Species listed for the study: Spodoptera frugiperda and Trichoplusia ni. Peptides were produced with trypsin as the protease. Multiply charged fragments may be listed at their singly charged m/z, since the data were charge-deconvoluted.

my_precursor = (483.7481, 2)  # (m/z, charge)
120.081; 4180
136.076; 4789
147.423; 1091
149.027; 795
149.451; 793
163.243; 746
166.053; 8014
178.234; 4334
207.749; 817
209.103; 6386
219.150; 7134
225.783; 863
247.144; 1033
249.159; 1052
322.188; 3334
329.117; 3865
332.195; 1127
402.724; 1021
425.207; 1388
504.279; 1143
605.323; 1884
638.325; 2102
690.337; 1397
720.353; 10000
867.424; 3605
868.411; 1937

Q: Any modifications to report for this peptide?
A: No modification to report.

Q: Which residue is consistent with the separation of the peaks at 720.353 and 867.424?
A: The two peaks differ by 147.071; this matches phenylalanine (F), residue mass 147.068.

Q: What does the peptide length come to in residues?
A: It contains 9 residues.

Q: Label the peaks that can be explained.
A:
| m/z | ion |
|---|---|
| 332.195 | y3 |
| 504.279 | y5 |
| 605.323 | y6 |
| 720.353 | y7 |
| 867.424 | y8 |
| 247.144 | b2 |
| 425.207 | y8-H2O^2+ |
| 219.150 | a2 |
| 120.081 | immonium F |

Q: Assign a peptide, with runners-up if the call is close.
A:
1. VFDTATGQK - very strong